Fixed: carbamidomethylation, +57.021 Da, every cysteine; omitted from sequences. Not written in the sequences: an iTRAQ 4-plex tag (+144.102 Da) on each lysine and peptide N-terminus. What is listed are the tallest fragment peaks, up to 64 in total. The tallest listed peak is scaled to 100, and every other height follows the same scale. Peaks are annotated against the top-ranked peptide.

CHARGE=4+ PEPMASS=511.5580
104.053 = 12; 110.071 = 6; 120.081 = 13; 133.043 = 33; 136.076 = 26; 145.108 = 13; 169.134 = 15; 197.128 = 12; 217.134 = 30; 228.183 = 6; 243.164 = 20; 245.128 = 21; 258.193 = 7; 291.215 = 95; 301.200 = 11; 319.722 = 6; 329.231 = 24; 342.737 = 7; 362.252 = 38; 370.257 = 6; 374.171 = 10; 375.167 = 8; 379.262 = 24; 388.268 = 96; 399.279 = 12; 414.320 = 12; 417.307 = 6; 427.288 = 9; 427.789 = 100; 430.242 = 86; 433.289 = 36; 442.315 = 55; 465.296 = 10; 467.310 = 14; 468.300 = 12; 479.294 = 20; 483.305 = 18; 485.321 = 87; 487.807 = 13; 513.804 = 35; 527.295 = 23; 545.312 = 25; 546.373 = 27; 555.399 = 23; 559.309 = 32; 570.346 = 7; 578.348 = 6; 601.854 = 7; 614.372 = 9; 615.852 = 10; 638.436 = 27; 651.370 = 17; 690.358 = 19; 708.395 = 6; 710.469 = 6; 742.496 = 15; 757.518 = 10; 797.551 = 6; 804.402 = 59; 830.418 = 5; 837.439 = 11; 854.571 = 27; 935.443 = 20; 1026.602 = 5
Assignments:
* 133.043 = immonium C(cam)
* 145.108 = cleaved tag
* 291.215 = y1
* 342.737 = b4^2
* 362.252 = y2
* 399.279 = b5^2
* 417.307 = b1
* 433.289 = y3
* 479.294 = b6^2
* 546.373 = y4
* 559.309 = b7^2
* 615.852 = b8^2
* 651.370 = b9^2
* 742.496 = y6
* 797.551 = b5
Possible peptides: {"KPIGLCCIAPVLAAK": "99%"}
Monoisotopic mass: 2042.2110 Da
Error: -4.0 ppm
Matched intensity: 25%
Backbone bonds with an ion: 11 of 14
Source protein: Glutamine amidotransferase-like class 1 domain-containing protein 3, mitochondrial (Gatd3, Q9D172)
Protein's organism: Mus musculus

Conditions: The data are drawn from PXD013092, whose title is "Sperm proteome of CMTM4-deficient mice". The sample originates from Mus musculus. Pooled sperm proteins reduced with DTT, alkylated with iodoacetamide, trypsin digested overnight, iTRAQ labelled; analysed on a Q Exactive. Recorded for this sample: material: sperm; itraq mix: Cmtm4 knockout and wild type. Proteins were digested with trypsin. MS/MS acquired on Q Exactive.